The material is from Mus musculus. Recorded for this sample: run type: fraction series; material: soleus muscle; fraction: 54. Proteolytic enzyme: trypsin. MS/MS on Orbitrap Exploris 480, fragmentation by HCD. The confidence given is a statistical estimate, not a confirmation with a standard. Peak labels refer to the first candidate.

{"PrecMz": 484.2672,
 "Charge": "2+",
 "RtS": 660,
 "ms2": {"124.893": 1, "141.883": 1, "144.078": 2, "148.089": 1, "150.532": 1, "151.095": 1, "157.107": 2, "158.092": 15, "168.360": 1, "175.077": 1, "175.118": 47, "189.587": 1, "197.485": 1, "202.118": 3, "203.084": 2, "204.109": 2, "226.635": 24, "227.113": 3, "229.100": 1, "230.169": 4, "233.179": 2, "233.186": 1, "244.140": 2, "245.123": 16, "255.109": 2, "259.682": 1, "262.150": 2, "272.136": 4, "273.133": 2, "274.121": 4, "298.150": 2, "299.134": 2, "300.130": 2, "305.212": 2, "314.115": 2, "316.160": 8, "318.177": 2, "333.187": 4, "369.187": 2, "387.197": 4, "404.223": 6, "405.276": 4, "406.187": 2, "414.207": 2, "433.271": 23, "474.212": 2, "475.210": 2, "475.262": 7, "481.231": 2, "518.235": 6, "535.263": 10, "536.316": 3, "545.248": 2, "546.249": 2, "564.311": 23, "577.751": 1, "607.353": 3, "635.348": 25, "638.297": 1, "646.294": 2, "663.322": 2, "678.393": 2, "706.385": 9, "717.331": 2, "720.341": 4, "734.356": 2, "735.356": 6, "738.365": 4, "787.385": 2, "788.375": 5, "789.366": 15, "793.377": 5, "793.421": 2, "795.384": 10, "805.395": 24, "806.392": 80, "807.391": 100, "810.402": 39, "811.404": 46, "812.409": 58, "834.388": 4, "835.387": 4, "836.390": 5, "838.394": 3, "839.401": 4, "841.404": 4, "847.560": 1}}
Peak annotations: 175.118: y1 +R; 262.150: y2 +S; 333.187: y3 +A; 404.223: y4 +A; 475.262: y5 +A; 564.311: b3 +(tmtpro)-MGA; 635.348: b4 +A; 706.385: b5 +A; 793.421: b6 +S; 157.107: y1-H2O; 158.092: y1-NH3; 244.140: y2-H2O; 245.123: y2-NH3; 316.160: y3-NH3; 387.197: y4-NH3; 536.316: a3; 607.353: a4; 678.393: a5; 305.212: whole tag
Shortlist: {"(tmtpro)-MGAAASR": "98%"}
Modified residues: a TMTpro tag on the N-terminus
Chemical formula: C33[13C]7H71N11[15N]2O12S
Error: -4.4 ppm
Matched intensity: 24%
Bonds covered: 5 of 6
Protein's organism: Mus musculus
Measured neutral mass: 966.520 Da
Stretches of unproven order: M1-G2